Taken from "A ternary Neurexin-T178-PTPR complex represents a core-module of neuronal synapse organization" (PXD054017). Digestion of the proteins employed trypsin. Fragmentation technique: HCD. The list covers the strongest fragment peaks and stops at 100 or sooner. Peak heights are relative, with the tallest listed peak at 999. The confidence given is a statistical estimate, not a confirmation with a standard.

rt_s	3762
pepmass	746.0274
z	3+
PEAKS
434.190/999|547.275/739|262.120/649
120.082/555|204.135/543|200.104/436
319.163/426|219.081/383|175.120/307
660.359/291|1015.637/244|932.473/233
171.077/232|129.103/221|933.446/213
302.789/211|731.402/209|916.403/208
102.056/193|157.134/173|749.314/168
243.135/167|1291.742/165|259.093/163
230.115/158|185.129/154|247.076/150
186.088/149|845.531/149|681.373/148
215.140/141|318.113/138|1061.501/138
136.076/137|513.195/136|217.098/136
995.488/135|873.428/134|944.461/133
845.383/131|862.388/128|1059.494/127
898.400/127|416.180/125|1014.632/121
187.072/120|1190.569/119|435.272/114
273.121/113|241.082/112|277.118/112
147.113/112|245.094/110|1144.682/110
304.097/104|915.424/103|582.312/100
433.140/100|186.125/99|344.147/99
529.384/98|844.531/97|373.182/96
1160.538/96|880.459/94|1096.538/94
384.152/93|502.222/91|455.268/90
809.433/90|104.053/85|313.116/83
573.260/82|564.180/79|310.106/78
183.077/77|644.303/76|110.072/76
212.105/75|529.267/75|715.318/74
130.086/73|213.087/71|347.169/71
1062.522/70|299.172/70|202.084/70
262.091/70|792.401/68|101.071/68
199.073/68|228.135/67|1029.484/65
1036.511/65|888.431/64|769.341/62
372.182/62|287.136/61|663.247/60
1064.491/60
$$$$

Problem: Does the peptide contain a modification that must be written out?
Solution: Yes - deamidation on N18.

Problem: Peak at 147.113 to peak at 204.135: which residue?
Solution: The match is glycine (G): gap 57.022, residue mass 57.021.

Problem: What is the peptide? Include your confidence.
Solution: FNVGTDDIAIEESNAIIN[Deamidated]DGK
Certainty: 99%

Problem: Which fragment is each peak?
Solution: 147.11 (y1 +K); 204.14 (y2 +G); 319.16 (y3 +D); 434.19 (y4 +N[Deamidated]); 547.28 (y5 +I); 660.36 (y6 +I); 731.40 (y7 +A); 932.47 (y9 +SN); 1190.57 (y11 +EE); 262.12 (b2 +FN); 749.31 (b7); 129.10 (y1-H2O); 130.09 (y1-NH3); 186.13 (y2-H2O); 416.18 (y4-H2O); 529.27 (y5-H2O); 245.09 (b2-NH3); 915.42 (b9-H2O); 916.40 (b9-NH3); 157.13 (IA-CO internal); 185.13 (IA internal); 186.09 (NA internal); 202.08 (SN internal); 215.14 (IE-CO internal); 241.08 (EE-H2O internal); 243.14 (IE internal); 259.09 (EE internal); 273.12 (SNA internal); 299.17 (NAI internal); 344.15 (DDI internal); 102.06 (immonium E); 120.08 (immonium F)

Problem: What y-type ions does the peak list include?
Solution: y1, y2, y3, y4, y5, y6, y7, y9 and y11.

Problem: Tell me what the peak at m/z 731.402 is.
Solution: Peak m/z 731.402 -> y7: the last 7 residues (AIINDGK), charge 1+.